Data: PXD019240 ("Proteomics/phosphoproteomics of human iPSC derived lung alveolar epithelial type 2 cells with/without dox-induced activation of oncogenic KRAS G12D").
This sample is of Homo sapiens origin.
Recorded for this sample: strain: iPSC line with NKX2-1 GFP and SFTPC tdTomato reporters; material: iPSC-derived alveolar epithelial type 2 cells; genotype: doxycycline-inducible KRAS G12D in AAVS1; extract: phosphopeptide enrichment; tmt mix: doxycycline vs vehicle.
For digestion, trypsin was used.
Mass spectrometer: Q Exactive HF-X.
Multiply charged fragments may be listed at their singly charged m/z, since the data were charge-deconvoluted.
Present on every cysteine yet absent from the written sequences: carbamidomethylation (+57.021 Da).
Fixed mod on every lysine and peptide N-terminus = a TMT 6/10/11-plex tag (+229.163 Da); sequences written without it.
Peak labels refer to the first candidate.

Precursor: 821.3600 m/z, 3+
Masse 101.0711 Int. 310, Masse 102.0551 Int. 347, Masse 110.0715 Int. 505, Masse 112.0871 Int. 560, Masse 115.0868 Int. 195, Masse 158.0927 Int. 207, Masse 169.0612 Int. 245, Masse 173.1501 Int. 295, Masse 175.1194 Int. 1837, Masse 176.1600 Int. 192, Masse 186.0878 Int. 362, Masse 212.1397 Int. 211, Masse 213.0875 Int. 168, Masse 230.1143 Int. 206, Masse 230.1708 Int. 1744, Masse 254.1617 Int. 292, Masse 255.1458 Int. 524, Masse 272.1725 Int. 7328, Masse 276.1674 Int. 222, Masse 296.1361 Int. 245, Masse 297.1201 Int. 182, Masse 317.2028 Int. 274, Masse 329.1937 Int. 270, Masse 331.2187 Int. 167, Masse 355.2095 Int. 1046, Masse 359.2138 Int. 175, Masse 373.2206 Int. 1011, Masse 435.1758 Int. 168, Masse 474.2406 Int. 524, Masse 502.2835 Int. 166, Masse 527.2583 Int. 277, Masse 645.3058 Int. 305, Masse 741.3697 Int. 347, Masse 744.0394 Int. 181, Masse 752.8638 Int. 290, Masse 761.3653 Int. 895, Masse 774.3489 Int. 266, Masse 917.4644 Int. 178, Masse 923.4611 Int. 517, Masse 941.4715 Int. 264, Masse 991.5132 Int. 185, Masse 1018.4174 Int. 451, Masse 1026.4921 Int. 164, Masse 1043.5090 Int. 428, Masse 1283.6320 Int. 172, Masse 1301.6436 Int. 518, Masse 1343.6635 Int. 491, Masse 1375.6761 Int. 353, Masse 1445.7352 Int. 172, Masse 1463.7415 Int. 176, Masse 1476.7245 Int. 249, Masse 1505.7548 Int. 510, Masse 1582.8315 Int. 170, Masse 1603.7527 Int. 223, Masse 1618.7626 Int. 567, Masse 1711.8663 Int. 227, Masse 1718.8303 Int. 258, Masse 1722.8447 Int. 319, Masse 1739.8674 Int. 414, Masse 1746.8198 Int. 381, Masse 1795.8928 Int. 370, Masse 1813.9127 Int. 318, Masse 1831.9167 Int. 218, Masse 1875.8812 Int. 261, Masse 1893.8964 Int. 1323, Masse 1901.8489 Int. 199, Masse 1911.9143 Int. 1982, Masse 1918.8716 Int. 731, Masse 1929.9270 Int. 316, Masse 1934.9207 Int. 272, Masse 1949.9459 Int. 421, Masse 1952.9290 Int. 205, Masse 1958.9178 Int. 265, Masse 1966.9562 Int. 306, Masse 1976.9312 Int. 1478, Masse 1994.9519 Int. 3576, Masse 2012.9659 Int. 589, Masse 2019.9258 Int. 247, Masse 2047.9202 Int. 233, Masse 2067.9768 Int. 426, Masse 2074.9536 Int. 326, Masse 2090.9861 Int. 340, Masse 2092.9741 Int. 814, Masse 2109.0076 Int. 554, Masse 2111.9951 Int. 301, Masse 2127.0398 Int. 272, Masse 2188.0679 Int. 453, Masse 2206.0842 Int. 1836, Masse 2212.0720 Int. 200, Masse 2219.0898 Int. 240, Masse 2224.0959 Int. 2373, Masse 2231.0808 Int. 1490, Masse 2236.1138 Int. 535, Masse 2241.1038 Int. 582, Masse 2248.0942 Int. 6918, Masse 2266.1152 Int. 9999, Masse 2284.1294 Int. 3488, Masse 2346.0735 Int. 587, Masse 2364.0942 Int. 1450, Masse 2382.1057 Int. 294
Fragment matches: 175.1194 y1 +R, 272.1725 y2 +P, 317.2028 b1 +S, 502.2835 b3 +GQ, 761.3653 b6 +GSD, 917.4644 b7 +R, 158.0927 y1-17, 254.1617 y2-18, 255.1458 y2-17, 355.2095 y3-98, 435.1758 y3-18, 527.2583 y5-98, 923.4611 y9-98, 1043.5090 b9-98, 1343.6635 b12-98, 1739.8674 b16-98, 1911.9143 b18-98, 101.0711 imm Q, 102.0551 imm E, 112.0871 imm R-17, 230.1708 tag ion
Match: SGQGSDRGS(+79.97)GSRPGIEGDT(+79.97)PR - 0.50; alternatively SGQGSDRGSGS(+79.97)RPGIEGDT(+79.97)PR - 0.50
From protein: Isoform LCRMP-4 of Dihydropyrimidinase-related protein 3 (DPYSL3, Q14195-2); Position in protein: 67-87; Taxon: Homo sapiens; Precursor neutral mass: 2461.058 Da